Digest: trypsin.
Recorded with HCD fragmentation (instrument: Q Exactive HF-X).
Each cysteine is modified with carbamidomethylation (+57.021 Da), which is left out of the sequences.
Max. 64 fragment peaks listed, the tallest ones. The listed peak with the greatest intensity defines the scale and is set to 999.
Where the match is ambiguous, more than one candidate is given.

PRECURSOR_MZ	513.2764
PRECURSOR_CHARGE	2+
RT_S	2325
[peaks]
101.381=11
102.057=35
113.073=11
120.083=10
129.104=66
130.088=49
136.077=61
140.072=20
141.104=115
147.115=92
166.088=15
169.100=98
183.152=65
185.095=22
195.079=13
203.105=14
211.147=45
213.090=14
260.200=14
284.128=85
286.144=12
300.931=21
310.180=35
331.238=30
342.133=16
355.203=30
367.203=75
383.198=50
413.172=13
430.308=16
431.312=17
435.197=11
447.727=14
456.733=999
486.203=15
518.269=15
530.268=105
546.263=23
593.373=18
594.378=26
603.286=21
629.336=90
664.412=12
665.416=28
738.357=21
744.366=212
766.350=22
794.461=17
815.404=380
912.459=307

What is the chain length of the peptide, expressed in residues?
Its length is 9 residues.

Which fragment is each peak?
- y8(2+), 456.733
- y7, 815.404
- y8, 912.459
- y6, 744.366
- internal PA-CO, 141.104
- y4, 530.268
- internal PA, 169.100
- y1, 147.115
- y5, 629.336
- internal PAD, 284.128
- y3, 367.203
- y1-H2O, 129.104
- a2, 183.152
- immonium Y, 136.077
- internal PADV, 383.198
- y1-NH3, 130.088
- b2, 211.147
- y2, 310.180
- internal PADVY, 546.263
- internal PADVYG, 603.286
- y8-H2O(2+), 447.727
- internal ADV, 286.144
- internal DVYG, 435.197

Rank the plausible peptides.
IPADVYGYK
How sure: 0.99
Likely also present: ETEAYVALK/2 at m/z 512.28, with y2 260.200, y3 331.238, y4 430.308, y5 593.373, y6 664.412